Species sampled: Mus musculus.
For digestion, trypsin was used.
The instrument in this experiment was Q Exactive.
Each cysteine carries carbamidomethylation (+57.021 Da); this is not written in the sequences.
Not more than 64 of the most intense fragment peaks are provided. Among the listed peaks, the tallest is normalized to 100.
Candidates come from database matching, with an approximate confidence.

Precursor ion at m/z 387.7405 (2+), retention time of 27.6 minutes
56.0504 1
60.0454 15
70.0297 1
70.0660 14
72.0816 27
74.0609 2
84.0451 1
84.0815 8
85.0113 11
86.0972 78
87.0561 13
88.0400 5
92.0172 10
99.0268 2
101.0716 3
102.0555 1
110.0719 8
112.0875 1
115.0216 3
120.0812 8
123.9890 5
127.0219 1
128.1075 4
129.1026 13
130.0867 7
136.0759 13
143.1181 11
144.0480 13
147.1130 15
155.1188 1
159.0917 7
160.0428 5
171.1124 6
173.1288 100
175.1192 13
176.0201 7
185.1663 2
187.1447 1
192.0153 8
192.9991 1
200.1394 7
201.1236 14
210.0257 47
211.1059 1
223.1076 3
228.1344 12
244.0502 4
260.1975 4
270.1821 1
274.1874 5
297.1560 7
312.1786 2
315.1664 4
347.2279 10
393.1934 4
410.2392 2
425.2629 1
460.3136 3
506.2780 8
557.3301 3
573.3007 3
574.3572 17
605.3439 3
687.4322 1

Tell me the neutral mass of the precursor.
(m/z − 1.00728) × 2 = 773.466 Da.

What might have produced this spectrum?
SLNLSLK
Confidence in the match: 0.99
Lower-ranked matches: none in contention

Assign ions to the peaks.
60.0454: a(1)
84.0815: immonium K-NH3
86.0972: immonium L/I
87.0561: immonium N
129.1026: y(1)-H2O
130.0867: y(1)-NH3
147.1130: y(1)
173.1288: a(2)
200.1394: internal LN-CO
201.1236: b(2)
228.1344: internal LN
260.1975: y(2)
297.1560: b(3)-H2O
315.1664: b(3)
347.2279: y(3)
410.2392: b(4)-H2O
460.3136: y(4)
557.3301: y(5)-NH3
574.3572: y(5)

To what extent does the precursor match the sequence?
Compared with the calculated m/z (387.7396), the error amounts to +2.2 ppm.